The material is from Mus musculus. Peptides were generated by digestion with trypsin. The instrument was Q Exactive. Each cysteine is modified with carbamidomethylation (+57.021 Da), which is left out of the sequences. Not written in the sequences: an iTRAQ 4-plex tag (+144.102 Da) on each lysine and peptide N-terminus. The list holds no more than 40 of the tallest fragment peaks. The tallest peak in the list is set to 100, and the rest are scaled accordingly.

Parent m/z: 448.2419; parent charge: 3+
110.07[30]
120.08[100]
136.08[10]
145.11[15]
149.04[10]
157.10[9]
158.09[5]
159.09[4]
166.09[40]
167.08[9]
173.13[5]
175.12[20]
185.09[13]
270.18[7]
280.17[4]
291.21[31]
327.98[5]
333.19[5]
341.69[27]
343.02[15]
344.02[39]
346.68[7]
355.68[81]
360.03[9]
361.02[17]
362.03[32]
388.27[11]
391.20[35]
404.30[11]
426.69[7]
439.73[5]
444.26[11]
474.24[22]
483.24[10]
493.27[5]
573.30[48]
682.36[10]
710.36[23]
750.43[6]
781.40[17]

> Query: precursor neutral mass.
Applying (m/z − 1.00728) × 3 yields 1341.704 Da.

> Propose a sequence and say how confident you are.
VAEEHAPSIVF [99%]

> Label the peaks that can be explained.
166.09,y1
444.26,b3
573.30,b4
710.36,b5
355.68,b5++
781.40,b6
391.20,b6++
439.73,b7++
483.24,b8++
346.68,b5-H2O++
474.24,b8-H2O++
682.36,a5
157.10,int PS-CO
167.08,int PS-H2O
185.09,int PS
110.07,imm. H
120.08,imm. F
145.11,tag ion

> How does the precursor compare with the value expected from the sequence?
A theoretical m/z of 448.2423 puts the error at -0.9 ppm.

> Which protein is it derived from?
26S proteasome regulatory subunit 4 (Psmc1, P62192), residues 273 to 283.

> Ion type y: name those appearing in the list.
y1.

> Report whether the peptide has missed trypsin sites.
Count: 0.